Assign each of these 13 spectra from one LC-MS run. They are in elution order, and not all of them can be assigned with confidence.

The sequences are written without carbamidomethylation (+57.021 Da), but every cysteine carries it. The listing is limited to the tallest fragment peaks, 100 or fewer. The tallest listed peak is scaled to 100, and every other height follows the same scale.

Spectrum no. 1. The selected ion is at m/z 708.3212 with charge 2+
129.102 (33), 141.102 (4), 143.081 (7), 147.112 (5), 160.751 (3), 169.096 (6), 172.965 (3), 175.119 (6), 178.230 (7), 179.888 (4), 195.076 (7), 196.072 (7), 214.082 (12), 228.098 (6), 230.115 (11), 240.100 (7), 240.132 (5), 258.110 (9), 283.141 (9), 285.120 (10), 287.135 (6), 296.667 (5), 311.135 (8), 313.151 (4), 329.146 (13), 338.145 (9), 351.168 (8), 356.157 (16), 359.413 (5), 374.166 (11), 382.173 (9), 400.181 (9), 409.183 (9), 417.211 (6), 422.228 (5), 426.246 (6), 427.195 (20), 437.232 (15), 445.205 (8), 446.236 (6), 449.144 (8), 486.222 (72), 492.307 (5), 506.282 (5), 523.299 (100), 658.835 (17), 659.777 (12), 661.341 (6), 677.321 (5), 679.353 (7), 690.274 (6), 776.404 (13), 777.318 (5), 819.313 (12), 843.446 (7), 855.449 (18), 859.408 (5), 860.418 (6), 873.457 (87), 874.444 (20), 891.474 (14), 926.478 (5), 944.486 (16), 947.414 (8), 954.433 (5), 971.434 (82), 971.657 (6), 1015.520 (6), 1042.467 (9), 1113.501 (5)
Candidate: GSSAAAPPSS[Phospho]PPPGR 0.75 or GSSAAAPPS[Phospho]SPPPGR 0.25
What each peak is for the leading candidate: 141.102 AP-CO internal; 143.081 AA internal; 169.096 AP internal; 175.119 y1+; 214.082 b3-H2O+; 230.115 SAA internal; 240.132 AAP internal; 285.120 b4-H2O+; 356.157 b5-H2O+; 374.166 b5+; 417.211 a6+; 426.246 y4+; 427.195 b6-H2O+; 437.232 y9-H3PO4++; 445.205 b6+; 449.144 PPSS[Phospho] internal; 486.222 y9++; 523.299 y5+; 679.353 y7-H3PO4+; 776.404 y8-H3PO4+; 873.457 y9-H3PO4+; 944.486 y10-H3PO4+; 971.434 y9+; 1015.520 y11-H3PO4+; 1042.467 y10+; 1113.501 y11+

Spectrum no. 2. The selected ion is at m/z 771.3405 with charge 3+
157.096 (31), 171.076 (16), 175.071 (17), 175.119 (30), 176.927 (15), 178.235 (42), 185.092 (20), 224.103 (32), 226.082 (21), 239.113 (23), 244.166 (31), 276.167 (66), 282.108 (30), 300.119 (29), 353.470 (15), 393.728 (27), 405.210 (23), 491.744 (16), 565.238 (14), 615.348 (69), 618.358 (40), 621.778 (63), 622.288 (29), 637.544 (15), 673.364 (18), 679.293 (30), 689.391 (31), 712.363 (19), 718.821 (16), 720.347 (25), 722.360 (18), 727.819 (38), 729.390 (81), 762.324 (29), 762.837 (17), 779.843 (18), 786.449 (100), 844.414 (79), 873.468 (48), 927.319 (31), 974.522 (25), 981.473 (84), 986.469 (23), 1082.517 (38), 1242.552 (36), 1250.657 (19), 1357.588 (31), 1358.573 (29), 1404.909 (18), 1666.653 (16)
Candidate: SSS[Phospho]PGAGGGHSTSTSTSPATTLQR 0.30 or SSSPGAGGGHSTS[Phospho]TSTSPATTLQR 0.20 or SSSPGAGGGHSTSTS[Phospho]TSPATTLQR 0.15 or SSSPGAGGGHSTST[Phospho]STSPATTLQR 0.10 or something else 0.25
What each peak is for the leading candidate: 175.071 b2+; 175.119 y1+; 393.728 y7++; 618.358 y5+; 689.391 y6+; 786.449 y7+; 873.468 y8+; 974.522 y9+

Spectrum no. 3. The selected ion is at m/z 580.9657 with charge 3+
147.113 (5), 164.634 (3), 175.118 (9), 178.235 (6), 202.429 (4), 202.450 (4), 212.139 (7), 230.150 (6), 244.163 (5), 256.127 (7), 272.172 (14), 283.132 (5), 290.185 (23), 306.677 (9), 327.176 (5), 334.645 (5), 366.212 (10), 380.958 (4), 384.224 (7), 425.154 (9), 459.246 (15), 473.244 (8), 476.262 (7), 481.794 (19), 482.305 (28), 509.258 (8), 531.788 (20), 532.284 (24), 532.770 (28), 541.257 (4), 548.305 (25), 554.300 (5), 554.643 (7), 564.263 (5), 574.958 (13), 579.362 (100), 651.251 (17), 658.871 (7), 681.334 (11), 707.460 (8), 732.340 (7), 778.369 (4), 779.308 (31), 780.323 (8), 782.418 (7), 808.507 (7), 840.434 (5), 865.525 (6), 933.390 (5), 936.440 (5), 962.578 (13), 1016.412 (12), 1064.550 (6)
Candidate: TRS[Phospho]PEQPGTKPPLPR 0.90 or T[Phospho]RSPEQPGTKPPLPR 0.10
Molecular formula: C72H122N23O25P | Error: +1.9 ppm | Intensity explained: 64% | Bonds covered: 10 of 14 | Order not shown by the fragments: T1-S3, P4-E5, P12-L13
What each peak is for the leading candidate: 175.118 y1+; 212.139 TK-H2O internal; 230.150 TK internal; 256.127 PGT internal; 272.172 y2+; 290.185 y5++; 327.176 b3-H3PO4+; 384.224 PGTK internal; 425.154 b3+; 481.794 y9++; 482.305 y4+; 548.305 prec-H3PO4+++; 574.958 prec-H2O+++; 579.362 y5+; 651.251 b5+; 658.871 y12++; 681.334 b6-H3PO4+; 707.460 y6+; 779.308 b6+; 808.507 y7+; 865.525 y8+; 933.390 b8+; 962.578 y9+; 1016.412 b9-H2O+; 1064.550 b10-H3PO4+

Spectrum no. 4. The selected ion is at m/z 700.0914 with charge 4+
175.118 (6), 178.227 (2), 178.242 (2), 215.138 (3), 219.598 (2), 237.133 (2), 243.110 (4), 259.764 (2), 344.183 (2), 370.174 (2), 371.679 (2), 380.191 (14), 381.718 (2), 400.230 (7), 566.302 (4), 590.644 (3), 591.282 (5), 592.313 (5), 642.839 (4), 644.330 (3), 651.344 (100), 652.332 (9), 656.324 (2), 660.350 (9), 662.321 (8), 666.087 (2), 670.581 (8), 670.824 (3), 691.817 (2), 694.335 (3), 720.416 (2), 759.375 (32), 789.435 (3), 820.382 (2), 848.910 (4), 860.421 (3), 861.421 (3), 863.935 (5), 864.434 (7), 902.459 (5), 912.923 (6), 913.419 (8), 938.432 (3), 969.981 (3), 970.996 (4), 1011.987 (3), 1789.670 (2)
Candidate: NQIHVKS[Phospho]PPREGSQGELTPANSQSR 0.75 or NQIHVKSPPREGS[Phospho]QGELTPANSQSR 0.15
What each peak is for the leading candidate: 175.118 y1+; 243.110 b2+; 344.183 ELT internal; 370.174 PANS internal; 371.679 y7-NH3++; 380.191 y7++; 591.282 y5+; 592.313 b5+; 662.321 y6+; 720.416 b6+; 759.375 y7+; 789.435 b7-H3PO4+; 860.421 y8+; 861.421 y8+ M+1; 863.935 b16-H3PO4++; 864.434 b16-H3PO4++ M+1; 912.923 b16++; 913.419 b16++ M+1; 970.996 b18-H3PO4++

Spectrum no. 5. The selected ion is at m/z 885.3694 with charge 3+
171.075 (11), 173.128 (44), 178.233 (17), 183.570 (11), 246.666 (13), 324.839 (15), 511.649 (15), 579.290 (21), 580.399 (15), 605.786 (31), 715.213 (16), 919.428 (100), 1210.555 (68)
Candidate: TVMS[Phospho]GENADEASTAPGHPQDGSYPR 0.20 or T[Phospho]VMSGENADEASTAPGHPQDGSYPR 0.15 or TVMSGENADEAS[Phospho]TAPGHPQDGSYPR 0.15 or TVMSGENADEAST[Phospho]APGHPQDGSYPR 0.05 or something else 0.45
What each peak is for the leading candidate: 173.128 a2+; 579.290 y5+; 605.786 y11++; 919.428 y8+; 1210.555 y11+

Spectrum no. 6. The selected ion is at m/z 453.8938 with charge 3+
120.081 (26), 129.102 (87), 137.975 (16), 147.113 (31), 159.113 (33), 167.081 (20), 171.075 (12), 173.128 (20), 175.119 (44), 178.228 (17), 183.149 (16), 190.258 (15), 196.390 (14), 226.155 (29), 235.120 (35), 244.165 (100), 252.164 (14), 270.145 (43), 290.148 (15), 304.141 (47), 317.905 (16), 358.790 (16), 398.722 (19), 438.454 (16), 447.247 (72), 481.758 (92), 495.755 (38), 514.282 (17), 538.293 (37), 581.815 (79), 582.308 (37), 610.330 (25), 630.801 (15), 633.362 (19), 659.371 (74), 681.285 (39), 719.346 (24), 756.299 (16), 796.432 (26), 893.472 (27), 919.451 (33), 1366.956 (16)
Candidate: VSLS[Phospho]PHSTLNPK 0.99
Molecular formula: C56H95N16O21P | Error: +0.0 ppm | Intensity explained: 54% | Bonds covered: 6 of 11 | Order not shown by the fragments: S2-S4, S7-N10
What each peak is: 129.102 y1-H2O+; 147.113 y1+; 159.113 a2+; 226.155 y2-H2O+; 235.120 PH internal; 244.165 y2+; 398.722 y7++; 447.247 y8++; 481.758 y9-H3PO4++; 538.293 y10-H3PO4++; 581.815 y11-H3PO4++; 630.801 y11++; 659.371 y6+; 796.432 y7+; 893.472 y8+

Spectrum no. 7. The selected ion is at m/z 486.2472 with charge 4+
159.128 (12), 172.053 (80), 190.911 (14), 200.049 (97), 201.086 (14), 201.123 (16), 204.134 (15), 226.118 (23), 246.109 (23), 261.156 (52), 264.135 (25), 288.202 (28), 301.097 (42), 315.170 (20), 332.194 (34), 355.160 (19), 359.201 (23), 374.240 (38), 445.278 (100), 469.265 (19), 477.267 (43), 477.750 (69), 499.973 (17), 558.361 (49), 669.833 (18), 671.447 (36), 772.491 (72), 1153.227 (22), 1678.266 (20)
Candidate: SGTLKS[Phospho]PPKGFDTTAINK 0.35 or SGTLKSPPKGFDT[Phospho]TAINK 0.20 or something else 0.45
What each peak is for the leading candidate: 246.109 b3+; 261.156 y2+; 374.240 y3+; 445.278 y4+

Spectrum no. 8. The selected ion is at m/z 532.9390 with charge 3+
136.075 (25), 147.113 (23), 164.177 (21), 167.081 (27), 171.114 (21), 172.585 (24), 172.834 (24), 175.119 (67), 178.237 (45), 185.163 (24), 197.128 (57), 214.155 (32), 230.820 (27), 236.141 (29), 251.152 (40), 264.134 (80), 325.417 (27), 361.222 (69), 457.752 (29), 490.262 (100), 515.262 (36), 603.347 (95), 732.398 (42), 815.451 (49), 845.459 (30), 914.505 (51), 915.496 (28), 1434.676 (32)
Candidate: QLQSKS[Phospho]IELESVR 0.90 or QLQS[Phospho]KSIELESVR 0.10
Molecular formula: C64H114N19O26P | Error: +2.0 ppm | Intensity explained: 45% | Bonds covered: 6 of 12 | Order not shown by the fragments: Q1-S6, S11-V12
What each peak is for the leading candidate: 175.119 y1+; 214.155 a2+; 361.222 y3+; 457.752 y8-H3PO4++; 490.262 y4+; 603.347 y5+; 732.398 y6+; 845.459 y7+; 914.505 y8-H3PO4+

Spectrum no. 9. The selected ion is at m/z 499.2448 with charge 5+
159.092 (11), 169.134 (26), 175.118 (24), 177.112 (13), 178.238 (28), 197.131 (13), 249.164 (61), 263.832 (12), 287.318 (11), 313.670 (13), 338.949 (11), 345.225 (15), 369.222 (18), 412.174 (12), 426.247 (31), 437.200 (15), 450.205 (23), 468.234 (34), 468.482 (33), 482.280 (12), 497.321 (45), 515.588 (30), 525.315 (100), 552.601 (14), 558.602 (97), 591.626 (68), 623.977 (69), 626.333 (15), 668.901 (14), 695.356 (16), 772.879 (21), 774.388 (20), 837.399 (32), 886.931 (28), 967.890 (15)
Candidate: RTVS[Phospho]VPVEGRPHGEHEYHLGR 0.55 or RT[Phospho]VSVPVEGRPHGEHEYHLGR 0.30
What each peak is for the leading candidate: 169.134 VP-CO internal; 175.118 y1+; 197.131 VP internal; 345.225 y3+; 426.247 b4-H3PO4+; 482.280 y4+; 515.588 y13+++; 525.315 b5-H3PO4+; 558.602 y14+++; 591.626 y15+++; 623.977 y16+++; 772.879 y13++; 774.388 y6+; 837.399 y14++; 886.931 y15++

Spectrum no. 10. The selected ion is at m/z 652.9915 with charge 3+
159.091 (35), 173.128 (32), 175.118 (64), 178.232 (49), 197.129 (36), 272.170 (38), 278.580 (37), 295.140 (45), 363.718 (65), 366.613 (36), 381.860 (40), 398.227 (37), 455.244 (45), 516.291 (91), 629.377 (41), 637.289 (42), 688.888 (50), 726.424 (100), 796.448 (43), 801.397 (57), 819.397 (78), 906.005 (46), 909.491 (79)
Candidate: QPEAGPGLSLNS[Phospho]PINVQR 0.90
Molecular formula: C80H134N25O30P | Error: +3.1 ppm | Intensity explained: 58% | Bonds covered: 5 of 17 | Order not shown by the fragments: Q1-G7, L8-S12, N15-Q17
What each peak is: 175.118 y1+; 363.718 y6++; 398.227 y7-H3PO4++; 455.244 y8-H3PO4++; 516.291 y4+; 629.377 y5+; 637.289 b7+; 688.888 y13-H3PO4++; 726.424 y6+; 819.397 b9-H2O+; 909.491 y8-H3PO4+

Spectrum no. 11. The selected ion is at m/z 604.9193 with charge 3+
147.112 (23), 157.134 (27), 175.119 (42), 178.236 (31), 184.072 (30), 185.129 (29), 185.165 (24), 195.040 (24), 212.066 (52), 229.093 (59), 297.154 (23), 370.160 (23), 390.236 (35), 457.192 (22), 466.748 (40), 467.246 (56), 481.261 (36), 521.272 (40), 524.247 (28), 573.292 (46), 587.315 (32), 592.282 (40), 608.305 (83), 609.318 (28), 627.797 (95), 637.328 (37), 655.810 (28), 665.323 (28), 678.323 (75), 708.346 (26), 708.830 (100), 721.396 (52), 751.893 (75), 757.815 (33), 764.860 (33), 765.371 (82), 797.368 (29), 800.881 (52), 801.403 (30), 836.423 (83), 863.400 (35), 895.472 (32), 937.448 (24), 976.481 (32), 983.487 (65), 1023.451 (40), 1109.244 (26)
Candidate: NNMTAS[Phospho]MFDLSMKDK 0.99
Molecular formula: C71H118N19O28PS3 | Error: +3.7 ppm | Intensity explained: 35% | Bonds covered: 8 of 14 | Order not shown by the fragments: M3-M7, K13-D14
What each peak is: 147.112 y1+; 212.066 b2-NH3+; 229.093 b2+; 390.236 y3+; 521.272 y4+; 592.282 y10-H3PO4++; 608.305 y5+; 627.797 y11-H3PO4++; 678.323 y12-H3PO4++; 721.396 y6+; 836.423 y7+; 983.487 y8+

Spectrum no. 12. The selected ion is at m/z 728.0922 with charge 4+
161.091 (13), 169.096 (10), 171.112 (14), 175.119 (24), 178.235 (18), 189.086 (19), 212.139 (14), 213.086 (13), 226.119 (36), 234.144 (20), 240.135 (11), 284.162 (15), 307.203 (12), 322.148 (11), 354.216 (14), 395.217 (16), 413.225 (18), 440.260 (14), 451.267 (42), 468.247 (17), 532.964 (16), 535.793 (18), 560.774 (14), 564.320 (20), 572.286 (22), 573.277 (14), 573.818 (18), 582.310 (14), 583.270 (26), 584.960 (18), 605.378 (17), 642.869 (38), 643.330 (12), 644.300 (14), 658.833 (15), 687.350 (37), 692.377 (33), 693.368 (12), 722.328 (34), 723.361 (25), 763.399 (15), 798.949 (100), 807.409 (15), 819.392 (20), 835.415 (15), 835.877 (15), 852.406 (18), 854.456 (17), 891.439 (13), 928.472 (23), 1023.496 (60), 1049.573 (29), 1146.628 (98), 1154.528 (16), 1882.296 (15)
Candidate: TSLPQHVMEPPVGAAAAGTSGS[Phospho]SLDSFSK 0.40 or TSLPQHVMEPPVGAAAAGTSGSS[Phospho]LDSFSK 0.40 or TSLPQHVMEPPVGAAAAGTS[Phospho]GSSLDSFSK 0.05 or something else 0.15
What each peak is for the leading candidate: 161.091 a2+; 189.086 b2+; 234.144 y2+; 284.162 b3-H2O+; 468.247 y4+; 560.774 b10++; 583.270 y5+; 658.833 b12++; 687.350 b13++; 722.328 PQHVME internal; 763.399 b7+; 852.406 y8-H3PO4+; 1023.496 b9+; 1154.528 y12-H3PO4+

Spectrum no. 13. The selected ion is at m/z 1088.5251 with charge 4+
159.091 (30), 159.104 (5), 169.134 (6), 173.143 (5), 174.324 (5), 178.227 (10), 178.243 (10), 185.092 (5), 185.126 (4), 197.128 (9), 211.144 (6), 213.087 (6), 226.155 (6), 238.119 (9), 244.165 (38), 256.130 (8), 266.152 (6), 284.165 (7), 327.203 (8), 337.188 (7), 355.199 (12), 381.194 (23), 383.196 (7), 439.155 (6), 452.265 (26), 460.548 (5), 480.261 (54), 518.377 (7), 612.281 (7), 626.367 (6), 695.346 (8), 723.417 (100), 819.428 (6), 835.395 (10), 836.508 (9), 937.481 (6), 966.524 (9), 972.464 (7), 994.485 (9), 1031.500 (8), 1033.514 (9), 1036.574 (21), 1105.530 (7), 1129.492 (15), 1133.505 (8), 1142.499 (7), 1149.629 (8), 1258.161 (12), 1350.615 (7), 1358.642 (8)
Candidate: VPSAPGQES[Phospho]PVPDTKSTPPTRNEPTT[Phospho]PSWLAEIPPWVPK 0.30 or VPSAPGQES[Phospho]PVPDTKST[Phospho]PPTRNEPTTPSWLAEIPPWVPK 0.15 or VPSAPGQES[Phospho]PVPDTKSTPPTRNEPTTPS[Phospho]WLAEIPPWVPK 0.10 or VPSAPGQES[Phospho]PVPDTKSTPPTRNEPT[Phospho]TPSWLAEIPPWVPK 0.05 or something else 0.40
What each peak is for the leading candidate: 159.091 imm W; 169.134 a2+; 185.092 PS internal; 197.128 b2+; 211.144 IP internal; 213.087 PD internal; 226.155 y2-H2O+; 238.119 PSA-H2O internal; 244.165 y2+; 256.130 PSA internal; 266.152 b3-H2O+; 284.165 b3+; 327.203 a4+; 337.188 b4-H2O+; 355.199 b4+; 381.194 PPW internal; 383.196 STPP internal; 452.265 PPTR internal; 480.261 PPWV internal; 626.367 y5+; 695.346 PPTRNE internal; 723.417 y6+; 835.395 b9-H3PO4+; 836.508 y7+; 1031.500 b11-H3PO4+; 1036.574 y9+; 1105.530 b21++; 1129.492 b11+

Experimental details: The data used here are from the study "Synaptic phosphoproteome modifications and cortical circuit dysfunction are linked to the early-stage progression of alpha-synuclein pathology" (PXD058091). Origin (species): Mus musculus. Sample conditions: strain: C57; material: sensorimotor cortex homogenate; treatment: alpha-synuclein preformed fibrils; time: 3 months post-injection; extract: phosphopeptide enrichment (PolyMAC). Proteins were subjected to digestion with trypsin. MS/MS on Orbitrap Fusion Lumos, fragmentation by HCD.